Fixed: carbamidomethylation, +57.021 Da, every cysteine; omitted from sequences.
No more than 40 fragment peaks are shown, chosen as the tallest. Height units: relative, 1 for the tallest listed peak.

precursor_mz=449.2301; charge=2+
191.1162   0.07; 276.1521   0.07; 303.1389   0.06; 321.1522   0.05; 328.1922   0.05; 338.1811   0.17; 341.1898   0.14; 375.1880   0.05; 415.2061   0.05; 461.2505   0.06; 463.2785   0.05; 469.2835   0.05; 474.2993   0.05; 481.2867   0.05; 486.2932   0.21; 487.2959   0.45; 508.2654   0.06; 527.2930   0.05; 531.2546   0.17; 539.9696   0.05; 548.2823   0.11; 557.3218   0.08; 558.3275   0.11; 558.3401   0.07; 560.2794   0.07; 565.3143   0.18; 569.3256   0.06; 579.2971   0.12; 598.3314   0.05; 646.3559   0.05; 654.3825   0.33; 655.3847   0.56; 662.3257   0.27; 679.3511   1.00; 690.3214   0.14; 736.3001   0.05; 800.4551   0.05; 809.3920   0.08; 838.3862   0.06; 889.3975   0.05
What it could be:
  AFNNIYR [fairly high, 95%]
Elemental formula: C41H60N12O11 | Precursor error: -5.3 ppm | Matched intensity: 37% | Protein match: DNA-dependent protein kinase catalytic subunit (PRKDC, P78527) | Position in protein: 1081-1087 | Organism: Homo sapiens | Observed mass: 896.446 Da | Cleavage: one end was not made by the enzyme | Residues whose order the peaks leave open: A1-F2, N4-I5, Y6-R7
Assigned peaks:
a2	191.1162
y2-NH3	321.1522
y2	338.1811
y4-NH3	548.2823
b5	560.2794
y4	565.3143
y5-NH3	662.3257
y5	679.3511
y6-NH3	809.3920

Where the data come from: In terms of species, the sample is from Homo sapiens. Sample conditions: strain: FreeStyle 293-F; material: cells; treatment: glucagon (1-29); dose: 1 µM; time: 10 min. Proteolysis: trypsin.